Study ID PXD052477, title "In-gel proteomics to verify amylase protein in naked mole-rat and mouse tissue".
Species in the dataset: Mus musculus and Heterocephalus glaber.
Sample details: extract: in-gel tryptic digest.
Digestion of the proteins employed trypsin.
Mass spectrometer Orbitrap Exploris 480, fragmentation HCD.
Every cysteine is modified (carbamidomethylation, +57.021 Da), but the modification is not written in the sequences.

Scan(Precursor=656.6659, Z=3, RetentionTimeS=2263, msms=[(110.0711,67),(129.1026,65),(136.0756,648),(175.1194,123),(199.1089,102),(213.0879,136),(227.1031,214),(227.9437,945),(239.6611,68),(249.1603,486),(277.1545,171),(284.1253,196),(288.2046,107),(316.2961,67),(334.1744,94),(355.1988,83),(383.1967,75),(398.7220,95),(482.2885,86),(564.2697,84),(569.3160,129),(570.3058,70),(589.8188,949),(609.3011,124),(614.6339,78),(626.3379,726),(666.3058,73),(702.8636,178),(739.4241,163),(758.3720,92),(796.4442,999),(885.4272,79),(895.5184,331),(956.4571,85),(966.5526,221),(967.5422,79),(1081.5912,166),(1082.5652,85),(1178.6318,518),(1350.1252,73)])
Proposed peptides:
#1 YLGTEPEPDAVGLGSGHIR, very high
Mods: none
Molecular formula: C86H134N24O29
Theoretical neutral mass: 1966.9749 Da
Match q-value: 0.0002
Observed mass: 1966.976 Da
Residues whose order the peaks leave open: Y1-L2, T4-E5, P6-E7, G16-H17
Peak labels: 110.0711 (immonium H); 136.0756 (immonium Y); 175.1194 (y1); 199.1089 (int. EP-28); 213.0879 (int. PD); 227.1031 (int. EP); 249.1603 (a2); 277.1545 (b2); 284.1253 (int. PDA); 288.2046 (y2); 334.1744 (b3); 398.7220 (y8^2); 482.2885 (y4); 564.2697 (b5); 569.3160 (y5); 589.8188 (y12^2); 609.3011 (y6-17); 626.3379 (y6); 702.8636 (y14^2); 739.4241 (y7); 758.3720 (y15-18^2); 796.4442 (y8); 895.5184 (y9); 966.5526 (y10); 1081.5912 (y11); 1178.6318 (y12)